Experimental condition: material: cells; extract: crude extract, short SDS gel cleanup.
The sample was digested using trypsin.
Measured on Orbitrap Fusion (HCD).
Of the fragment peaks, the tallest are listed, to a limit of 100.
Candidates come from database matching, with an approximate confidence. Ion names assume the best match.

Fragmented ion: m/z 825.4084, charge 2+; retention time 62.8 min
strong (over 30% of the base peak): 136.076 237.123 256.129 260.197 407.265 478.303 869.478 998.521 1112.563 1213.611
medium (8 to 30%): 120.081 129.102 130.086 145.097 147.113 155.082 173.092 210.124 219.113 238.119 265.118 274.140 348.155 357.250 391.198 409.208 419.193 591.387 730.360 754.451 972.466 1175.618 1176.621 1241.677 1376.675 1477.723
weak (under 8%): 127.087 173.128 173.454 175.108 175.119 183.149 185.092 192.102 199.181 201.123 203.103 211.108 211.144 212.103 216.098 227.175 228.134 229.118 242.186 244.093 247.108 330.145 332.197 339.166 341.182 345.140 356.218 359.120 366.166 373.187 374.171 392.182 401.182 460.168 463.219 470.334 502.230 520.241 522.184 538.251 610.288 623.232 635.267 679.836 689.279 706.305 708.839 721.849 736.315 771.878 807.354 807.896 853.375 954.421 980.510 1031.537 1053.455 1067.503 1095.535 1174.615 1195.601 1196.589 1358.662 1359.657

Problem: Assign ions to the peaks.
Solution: y1 +K = 147.113 | y2 +L = 260.197 | y3 +F = 407.265 | y4 +A = 478.303 | y5 +I = 591.387 | y6 +Y = 754.451 | y7 +D = 869.478 | y8 +E = 998.521 | y9 +N = 1112.563 | y10 +T = 1213.611 | y11 +Y = 1376.675 | y12 +T = 1477.723 | b2 +AT = 173.092 | b3 +T = 274.140 | b5 +YT = 538.251 | y1-H2O = 129.102 | y1-NH3 = 130.086 | y2-H2O = 242.186 | y8-H2O = 980.510 | y9-NH3 = 1095.535 | y10-H2O = 1195.601 | y10-NH3 = 1196.589 | y11-H2O = 1358.662 | y11-NH3 = 1359.657 | y11-H2O(2+) = 679.836 | y12-H2O(2+) = 730.360 | b2-H2O = 155.082 | b3-H2O = 256.129 | b4-H2O = 419.193 | b5-H2O = 520.241 | b6-NH3 = 635.267 | a2 = 145.097 | int(TT-CO) = 175.108 | int(TT-H2O) = 185.092 | int(TT) = 203.103 | int(TN) = 216.098 | int(AF) = 219.113 | int(TY-CO) = 237.123 | int(NE) = 244.093 | int(TY-H2O) = 247.108 | int(TY) = 265.118 | int(IAF) = 332.197 | int(TNE) = 345.140 | int(TTY-H2O) = 348.155 | int(NED) = 359.120 | int(TTY) = 366.166 | int(DYI) = 392.182 | int(TNED) = 460.168 | int(DYIA) = 463.219 | int(NEDY) = 522.184 | immonium F = 120.081 | immonium Y = 136.076

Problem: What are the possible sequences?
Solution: ATTYTNEDYIAFLK - 0.99

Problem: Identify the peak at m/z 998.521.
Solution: The ion at m/z 998.521 is y8, corresponding to the last 8 residues (EDYIAFLK), charge 1+.

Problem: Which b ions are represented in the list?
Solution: b2, b3 and b5.

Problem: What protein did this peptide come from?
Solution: NrfI-like protein (SMUL_0644, A0AA86AJZ5, Sulfurospirillum multivorans), residues 492 to 505.